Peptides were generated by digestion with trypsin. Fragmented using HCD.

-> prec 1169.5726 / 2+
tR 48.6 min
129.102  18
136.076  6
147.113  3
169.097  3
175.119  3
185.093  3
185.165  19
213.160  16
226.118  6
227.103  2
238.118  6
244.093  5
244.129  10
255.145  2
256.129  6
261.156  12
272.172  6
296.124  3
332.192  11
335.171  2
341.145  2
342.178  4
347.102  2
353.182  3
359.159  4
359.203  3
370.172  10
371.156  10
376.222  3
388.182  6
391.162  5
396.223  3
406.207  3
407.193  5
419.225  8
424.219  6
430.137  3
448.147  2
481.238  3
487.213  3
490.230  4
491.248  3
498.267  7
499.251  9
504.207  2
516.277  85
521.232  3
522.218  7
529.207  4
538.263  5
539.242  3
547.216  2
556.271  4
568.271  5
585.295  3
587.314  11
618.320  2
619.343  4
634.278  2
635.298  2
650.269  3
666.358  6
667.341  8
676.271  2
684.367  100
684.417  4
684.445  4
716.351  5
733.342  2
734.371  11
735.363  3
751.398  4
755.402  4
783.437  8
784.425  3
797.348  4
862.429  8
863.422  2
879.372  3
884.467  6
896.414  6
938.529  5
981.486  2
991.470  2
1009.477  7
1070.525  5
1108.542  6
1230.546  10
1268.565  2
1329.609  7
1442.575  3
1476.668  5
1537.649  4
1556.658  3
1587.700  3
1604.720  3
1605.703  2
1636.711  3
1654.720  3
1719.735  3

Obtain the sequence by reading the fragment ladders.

A neutral mass of 2337.131 Da follows from the precursor at m/z 1169.5726 with charge 2+.

y ladder as read from the C-terminus, with water plus a proton (19.018) as the base:
y1 147.113: +128.095 = K
y2 261.156: +114.043 = N
y3 332.192: +71.036 = A
y4 419.225: +87.033 = S
y5 516.277: +97.052 = P
y6 587.314: +71.037 = A
y7 684.367: +97.053 = P
y8 783.437: +99.070 = V
Delta (MH+ - last y): 1554.70 = a gap that this step does not resolve

b-ion series, N-terminus onward, starting at 1.007 (a proton):
b2 213.160: +212.153 = a gap, perhaps L/I + V
b3 376.222: +163.062 = Y
b4 491.248: +115.026 = D
b5 619.343: +128.095 = K
b6 734.371: +115.028 = D
b7 862.429: +128.058 = Q

Joining the ladders at b 862.429 and y 783.437: 693.28 = a gap that this step does not resolve

Partial sequence: <212.153>YDKDQ<693.28>VPAPSANK.

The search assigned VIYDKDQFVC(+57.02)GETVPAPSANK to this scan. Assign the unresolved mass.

The gap of 212.153 is VI, calculated 212.152.
The gap of 693.28 is FVC(+57.02)GET, calculated 693.279.
Calculated mass 2337.131 Da; observed 2337.131 Da.

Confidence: almost certain
Peaks accounted for: 129.10 = y1-H2O, 136.08 = immonium Y, 147.11 = y1, 169.10 = int(PA), 185.09 = int(PS), 185.17 = a2, 213.16 = b2, 238.12 = int(APS-H2O), 244.09 = int(DQ), 244.13 = y2-NH3, 256.13 = int(APS), 261.16 = y2, 332.19 = y3, 347.10 = int(C(+57.02)GE), 353.18 = int(PAPS), 359.16 = int(DKD), 370.17 = int(PSAN), 376.22 = b3, 391.16 = int(DQF), 407.19 = int(YDK), 419.23 = y4, 424.22 = int(PAPSA), 448.15 = int(C(+57.02)GET), 487.21 = int(DKDQ), 490.23 = int(DQFV), 491.25 = b4, 498.27 = y5-H2O, 499.25 = y5-NH3, 516.28 = y5, 522.22 = int(YDKD), 538.26 = int(PAPSAN), 587.31 = y6, 619.34 = b5, 666.36 = y7-H2O, 667.34 = y7-NH3, 684.37 = y7, 734.37 = b6, 783.44 = y8, 862.43 = b7